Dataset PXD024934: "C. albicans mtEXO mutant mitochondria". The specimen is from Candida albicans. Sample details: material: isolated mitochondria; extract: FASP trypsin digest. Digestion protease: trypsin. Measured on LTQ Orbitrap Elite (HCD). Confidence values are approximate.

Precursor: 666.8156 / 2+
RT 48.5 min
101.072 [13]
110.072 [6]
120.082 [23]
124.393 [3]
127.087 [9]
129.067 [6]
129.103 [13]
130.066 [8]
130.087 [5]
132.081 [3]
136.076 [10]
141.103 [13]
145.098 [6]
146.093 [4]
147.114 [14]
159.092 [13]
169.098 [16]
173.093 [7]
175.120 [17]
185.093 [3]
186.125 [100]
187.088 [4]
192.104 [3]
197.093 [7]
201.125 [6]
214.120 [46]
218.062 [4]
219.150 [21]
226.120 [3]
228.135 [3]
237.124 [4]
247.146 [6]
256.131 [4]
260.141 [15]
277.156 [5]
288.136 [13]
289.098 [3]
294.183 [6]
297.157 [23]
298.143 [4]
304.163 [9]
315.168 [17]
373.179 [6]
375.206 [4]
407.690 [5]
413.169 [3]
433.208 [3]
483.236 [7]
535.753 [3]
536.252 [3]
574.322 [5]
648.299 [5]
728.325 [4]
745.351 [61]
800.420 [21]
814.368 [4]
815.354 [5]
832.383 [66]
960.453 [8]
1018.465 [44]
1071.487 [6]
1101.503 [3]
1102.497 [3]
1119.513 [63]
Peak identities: 101.072 immonium Q, 159.092 immonium W, 175.120 y1, 185.093 int(SP), 186.125 a2, 197.093 b2-17, 201.125 int(VT), 214.120 b2, 260.141 int(TW-28), 288.136 int(TW), 297.157 b3-18, 298.143 b3-17, 304.163 y2, 315.168 b3, 373.179 y6^2, 407.690 y7-18^2, 433.208 y3, 483.236 b4-18, 648.299 y5, 728.325 y6-17, 745.351 y6, 814.368 y7-18, 815.354 y7-17, 832.383 y7, 1018.465 y8, 1101.503 y9-18, 1102.497 y9-18 M+1, 1119.513 y9
Putative IDs:
- NVTWSPSQEER, 99%
Modifications: none
Theoretical neutral mass: 1331.6106 Da
Precursor error: +4.5 ppm
Bond coverage: 8 of 10
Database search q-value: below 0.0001
Order not shown by the fragments: N1-V2, S7-Q8